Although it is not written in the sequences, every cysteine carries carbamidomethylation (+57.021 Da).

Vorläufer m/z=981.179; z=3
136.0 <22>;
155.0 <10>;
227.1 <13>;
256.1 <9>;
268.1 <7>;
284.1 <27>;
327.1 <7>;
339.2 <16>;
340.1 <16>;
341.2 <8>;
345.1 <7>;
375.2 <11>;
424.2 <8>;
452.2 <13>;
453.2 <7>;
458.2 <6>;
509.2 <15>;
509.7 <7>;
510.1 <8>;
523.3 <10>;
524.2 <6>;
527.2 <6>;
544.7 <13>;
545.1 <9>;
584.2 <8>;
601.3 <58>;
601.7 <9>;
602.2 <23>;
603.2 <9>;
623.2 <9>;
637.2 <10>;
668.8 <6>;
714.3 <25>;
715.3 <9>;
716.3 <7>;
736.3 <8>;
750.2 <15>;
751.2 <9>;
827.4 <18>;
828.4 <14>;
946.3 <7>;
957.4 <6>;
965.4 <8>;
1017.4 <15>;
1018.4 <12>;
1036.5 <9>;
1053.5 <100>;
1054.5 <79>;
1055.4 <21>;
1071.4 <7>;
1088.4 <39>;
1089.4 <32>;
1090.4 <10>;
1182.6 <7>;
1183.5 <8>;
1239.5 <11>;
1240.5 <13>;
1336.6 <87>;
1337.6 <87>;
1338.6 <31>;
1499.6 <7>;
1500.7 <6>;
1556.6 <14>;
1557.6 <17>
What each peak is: 375.2 (y3 +SLR), 601.3 (y5 +PE), 714.3 (y6 +L), 827.4 (y7 +I), 1053.5 (y9 +PE), 527.2 (y9^2+), 1182.6 (y10 +E), 1239.5 (y11 +G), 1336.6 (y12 +P), 668.8 (y12^2+), 1499.6 (y13 +Y), 1556.6 (y14 +G), 458.2 (b4), 750.2 (b6 +YE), 424.2 (b7^2+ +P), 946.3 (b8 +V), 1017.4 (b9 +A), 509.2 (b9^2+), 1088.4 (b10 +A), 544.7 (b10^2+), 584.2 (y5-17), 1036.5 (y9-17), 1071.4 (b10-17), 1183.5 (b11-18), 136.0 (Imm-Y), 715.3 (y6 isotope), 751.2 (b6 isotope), 1018.4 (b9 isotope), 1054.5 (y9 isotope), 1089.4 (b10 isotope), 1337.6 (y12 isotope), 1500.7 (y13 isotope)
Top hit: ISEQYEPVAAIAIGYPGEPEILPESLR
Chance of being right: 0.99
Modified residues: none; Formula: C134H209N31O43; Share of listed intensity explained: 67%

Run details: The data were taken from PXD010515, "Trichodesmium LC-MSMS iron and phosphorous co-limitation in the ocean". Organism(s): Trichodesmium erythraeum IMS101. Recorded for this sample: strain: IMS101. Proteolysis was carried out with trypsin. The instrument in this experiment was Orbitrap Fusion. Fragment m/z values are accurate only to about 0.5.